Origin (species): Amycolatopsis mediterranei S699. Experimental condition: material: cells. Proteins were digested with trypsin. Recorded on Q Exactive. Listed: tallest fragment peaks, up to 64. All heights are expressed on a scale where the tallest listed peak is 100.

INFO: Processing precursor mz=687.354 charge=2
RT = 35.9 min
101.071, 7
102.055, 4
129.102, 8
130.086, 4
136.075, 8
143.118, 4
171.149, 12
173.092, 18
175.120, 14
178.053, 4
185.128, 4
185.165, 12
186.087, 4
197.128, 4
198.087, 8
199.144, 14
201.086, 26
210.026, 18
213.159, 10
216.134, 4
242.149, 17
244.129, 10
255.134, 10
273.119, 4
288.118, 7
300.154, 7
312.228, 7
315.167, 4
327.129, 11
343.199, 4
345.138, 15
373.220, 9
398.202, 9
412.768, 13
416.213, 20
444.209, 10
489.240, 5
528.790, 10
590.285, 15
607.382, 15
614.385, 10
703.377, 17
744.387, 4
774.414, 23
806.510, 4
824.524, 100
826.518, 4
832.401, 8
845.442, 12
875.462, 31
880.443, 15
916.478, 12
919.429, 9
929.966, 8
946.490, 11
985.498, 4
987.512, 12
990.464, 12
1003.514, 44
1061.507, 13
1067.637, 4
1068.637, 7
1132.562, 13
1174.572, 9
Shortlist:
  AGLEGATALTNAER (confidence 99%)
Mods: none
Elemental formula: C56H96N18O22
Monoisotopic mass: 1372.6947 Da
Share of listed intensity explained: 28%
Bond coverage: 9 of 13
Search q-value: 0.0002
Precursor neutral mass: 1372.693 Da
Order not fixed by the main ion series: A1-L3, N11-E13
Labelled peaks:
101.071, 7 <a2>
102.055, 4 <imm E>
129.102, 8 <unknown>
130.086, 4 <unknown>
136.075, 8 <unknown>
143.118, 4 <unknown>
171.149, 12 <unknown>
173.092, 18 <unknown>
175.120, 14 <y1>
178.053, 4 <unknown>
185.128, 4 <unknown>
185.165, 12 <unknown>
186.087, 4 <unknown>
197.128, 4 <unknown>
198.087, 8 <unknown>
199.144, 14 <unknown>
201.086, 26 <unknown>
210.026, 18 <unknown>
213.159, 10 <unknown>
216.134, 4 <unknown>
242.149, 17 <b3>
244.129, 10 <ATA internal>
255.134, 10 <unknown>
273.119, 4 <unknown>
288.118, 7 <unknown>
300.154, 7 <GLE internal>
312.228, 7 <unknown>
315.167, 4 <unknown>
327.129, 11 <unknown>
343.199, 4 <unknown>
345.138, 15 <unknown>
373.220, 9 <unknown>
398.202, 9 <unknown>
412.768, 13 <unknown>
416.213, 20 <unknown>
444.209, 10 <unknown>
489.240, 5 <y4>
528.790, 10 <unknown>
590.285, 15 <y5>
607.382, 15 <unknown>
614.385, 10 <unknown>
703.377, 17 <y6>
744.387, 4 <unknown>
774.414, 23 <y7>
806.510, 4 <unknown>
824.524, 100 <unknown>
826.518, 4 <unknown>
832.401, 8 <unknown>
845.442, 12 <unknown>
875.462, 31 <y8>
880.443, 15 <unknown>
916.478, 12 <unknown>
919.429, 9 <unknown>
929.966, 8 <unknown>
946.490, 11 <y9>
985.498, 4 <y10-H2O>
987.512, 12 <unknown>
990.464, 12 <unknown>
1003.514, 44 <y10>
1061.507, 13 <unknown>
1067.637, 4 <unknown>
1068.637, 7 <unknown>
1132.562, 13 <y11>
1174.572, 9 <unknown>